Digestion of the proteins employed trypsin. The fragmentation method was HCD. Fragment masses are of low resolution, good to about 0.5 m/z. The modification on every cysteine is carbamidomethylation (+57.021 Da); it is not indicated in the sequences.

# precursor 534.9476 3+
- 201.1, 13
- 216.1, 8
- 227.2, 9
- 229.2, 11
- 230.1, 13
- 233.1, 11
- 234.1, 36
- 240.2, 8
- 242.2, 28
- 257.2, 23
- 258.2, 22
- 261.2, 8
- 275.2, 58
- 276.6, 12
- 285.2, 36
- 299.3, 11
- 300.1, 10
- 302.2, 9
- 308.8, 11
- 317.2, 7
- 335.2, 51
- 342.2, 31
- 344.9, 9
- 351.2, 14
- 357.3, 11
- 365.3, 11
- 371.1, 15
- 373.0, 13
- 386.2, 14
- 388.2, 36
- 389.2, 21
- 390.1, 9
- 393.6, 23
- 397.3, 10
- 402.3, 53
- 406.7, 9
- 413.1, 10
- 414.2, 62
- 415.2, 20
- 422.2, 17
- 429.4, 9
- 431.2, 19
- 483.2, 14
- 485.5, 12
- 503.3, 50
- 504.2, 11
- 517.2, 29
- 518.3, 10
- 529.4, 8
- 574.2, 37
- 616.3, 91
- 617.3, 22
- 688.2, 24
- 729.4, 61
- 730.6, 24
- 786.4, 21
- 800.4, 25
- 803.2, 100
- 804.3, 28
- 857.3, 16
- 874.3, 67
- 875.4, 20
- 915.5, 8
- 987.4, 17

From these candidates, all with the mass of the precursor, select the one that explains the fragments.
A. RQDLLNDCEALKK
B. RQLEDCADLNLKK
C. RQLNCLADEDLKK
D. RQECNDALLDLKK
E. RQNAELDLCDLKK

Choice D, RQECNDALLDLKK. Compare the matched b and y ions: 7 for A, 5 for B, 6 for C, 18 for D and 7 for E.

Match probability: 99%
Matched peaks:
* 275.2 = y2
* 285.2 = b2
* 308.8 = y5++
* 365.3 = y6++
* 386.2 = a3
* 388.2 = y3
* 402.3 = b6++
* 414.2 = b3
* 415.2 = b3 iso1
* 503.3 = y4
* 504.2 = y4 iso1
* 574.2 = b4
* 616.3 = y5
* 617.3 = y5 iso1
* 688.2 = b5
* 729.4 = y6
* 800.4 = y7
* 803.2 = b6
* 804.3 = b6 iso1
* 874.3 = b7
* 875.4 = b7 iso1
* 915.5 = y8
* 987.4 = b8